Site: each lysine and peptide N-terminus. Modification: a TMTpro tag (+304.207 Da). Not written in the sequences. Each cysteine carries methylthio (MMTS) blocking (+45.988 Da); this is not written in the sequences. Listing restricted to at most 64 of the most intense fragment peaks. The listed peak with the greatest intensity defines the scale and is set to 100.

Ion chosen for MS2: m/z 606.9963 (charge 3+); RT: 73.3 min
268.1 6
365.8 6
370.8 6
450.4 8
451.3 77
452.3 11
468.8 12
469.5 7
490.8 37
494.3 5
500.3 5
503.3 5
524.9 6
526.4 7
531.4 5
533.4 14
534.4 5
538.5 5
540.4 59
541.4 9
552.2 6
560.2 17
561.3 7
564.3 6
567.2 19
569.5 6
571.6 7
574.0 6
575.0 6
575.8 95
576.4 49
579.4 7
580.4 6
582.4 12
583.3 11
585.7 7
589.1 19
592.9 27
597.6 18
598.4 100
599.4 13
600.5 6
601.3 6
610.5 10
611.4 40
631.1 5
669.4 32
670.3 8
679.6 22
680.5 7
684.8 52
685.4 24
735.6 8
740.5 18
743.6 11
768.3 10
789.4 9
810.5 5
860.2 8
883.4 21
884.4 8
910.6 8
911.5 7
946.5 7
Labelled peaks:
mz,ion
451.3,y1 +K
598.4,y2 +F
669.4,y3 +A
740.5,y4 +A
370.8,y4 2+
468.8,y6 2+ +PV
526.4,y7 2+ +D
768.3,b4
883.4,b5 +D
490.8,b6 2+ +P
540.4,b7 2+ +V
575.8,b8 2+ +A
611.4,b9 2+ +A
684.8,b10 2+ +F
452.3,y1 iso1
599.4,y2 iso1
670.3,y3 iso1
884.4,b5 iso1
Shortlist: {"SCVQDPVAAFK": "99%"}
Formula: C68[13C]14H133N15[15N]4O22S2
Theoretical neutral mass: 1817.9665 Da
Precursor mass error: +0.3 ppm
Backbone bonds with an ion: 7 of 10
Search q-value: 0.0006
Source protein: Protein TANC1 (TANC1, Q9C0D5)
Position in protein: 556-566
Organism: Homo sapiens
Observed mass: 1817.967 Da

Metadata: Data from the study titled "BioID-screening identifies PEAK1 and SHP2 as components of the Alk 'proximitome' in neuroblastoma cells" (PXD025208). Source species: Homo sapiens. The sample: strain: neuroblastoma cell line expressing inducible ALK-BirA*; material: cells; extract: streptavidin pull-down of biotinylated proteins. Digestion protease: trypsin. MS2 spectra: CID, acquired on Orbitrap Fusion Lumos. Fragments were measured at unit resolution, so match them within 0.5 m/z.